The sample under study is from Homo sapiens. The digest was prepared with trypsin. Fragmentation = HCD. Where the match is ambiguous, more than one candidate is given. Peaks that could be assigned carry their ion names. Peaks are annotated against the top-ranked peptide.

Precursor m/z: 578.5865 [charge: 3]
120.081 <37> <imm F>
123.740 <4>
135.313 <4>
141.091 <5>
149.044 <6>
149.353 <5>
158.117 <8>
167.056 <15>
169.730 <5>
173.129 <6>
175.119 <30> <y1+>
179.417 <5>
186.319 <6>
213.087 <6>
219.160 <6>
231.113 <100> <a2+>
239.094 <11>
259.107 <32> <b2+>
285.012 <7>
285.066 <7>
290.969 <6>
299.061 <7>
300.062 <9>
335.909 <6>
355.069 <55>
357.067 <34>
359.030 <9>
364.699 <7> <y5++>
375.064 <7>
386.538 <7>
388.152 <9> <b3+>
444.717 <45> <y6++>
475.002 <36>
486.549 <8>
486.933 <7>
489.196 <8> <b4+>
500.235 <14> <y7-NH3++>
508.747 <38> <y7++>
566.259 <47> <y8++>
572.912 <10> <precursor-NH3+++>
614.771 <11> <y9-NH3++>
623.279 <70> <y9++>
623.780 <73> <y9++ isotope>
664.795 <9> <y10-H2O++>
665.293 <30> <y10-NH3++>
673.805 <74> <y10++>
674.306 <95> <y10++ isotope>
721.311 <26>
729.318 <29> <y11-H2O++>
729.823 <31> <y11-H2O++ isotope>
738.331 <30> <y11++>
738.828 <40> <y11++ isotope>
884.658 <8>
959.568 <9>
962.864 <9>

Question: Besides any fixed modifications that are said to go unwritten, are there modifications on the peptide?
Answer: Yes, the peptide carries cyclisation to pyroglutamate on the N-terminus and carbamidomethylation on C8.

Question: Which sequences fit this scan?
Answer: (pyro)-QFETNDQC(cam)RPYHR (confidence 0.99)